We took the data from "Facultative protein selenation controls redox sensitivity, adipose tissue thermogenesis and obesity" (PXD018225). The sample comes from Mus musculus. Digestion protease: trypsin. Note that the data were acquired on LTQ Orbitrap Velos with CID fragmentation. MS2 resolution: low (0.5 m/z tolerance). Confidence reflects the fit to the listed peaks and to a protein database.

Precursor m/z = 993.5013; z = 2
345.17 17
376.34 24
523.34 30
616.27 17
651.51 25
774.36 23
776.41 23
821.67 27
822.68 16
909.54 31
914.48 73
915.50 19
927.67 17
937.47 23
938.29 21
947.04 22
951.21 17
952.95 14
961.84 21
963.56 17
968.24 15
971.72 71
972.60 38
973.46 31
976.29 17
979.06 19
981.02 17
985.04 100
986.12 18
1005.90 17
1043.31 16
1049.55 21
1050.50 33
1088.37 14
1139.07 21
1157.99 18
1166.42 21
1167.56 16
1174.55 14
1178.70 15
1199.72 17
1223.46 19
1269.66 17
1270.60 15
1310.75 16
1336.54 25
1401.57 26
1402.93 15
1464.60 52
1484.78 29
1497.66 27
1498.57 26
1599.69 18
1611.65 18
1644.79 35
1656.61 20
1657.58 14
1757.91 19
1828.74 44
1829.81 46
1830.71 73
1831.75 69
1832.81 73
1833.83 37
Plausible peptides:
#1 [TMT6plex]-TGTC[Nethylmaleimide]GYC[Nethylmaleimide]GLQFK[TMT6plex] (prob. 90%)
Mods: a TMT 6/10/11-plex tag on the N-terminus, N-ethylmaleimide on C4, N-ethylmaleimide on C7 and a TMT 6/10/11-plex tag on K12 | Precursor mass error: +4.4 ppm | Intensity explained: 16% | Bond coverage: 8 of 11 | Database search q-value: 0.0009 | Species: Mus musculus | Order not fixed by the main ion series: T1-T3, G8-L9
Peaks accounted for: y1 (376.34), y2 (523.34), y3 (651.51), y5 (821.67), y6 (1049.55), y8 (1269.66), y9 (1497.66), b5 (774.36), b6 (937.47), y5 iso1 (822.68), y8 iso1 (1270.60), y9 iso1 (1498.57)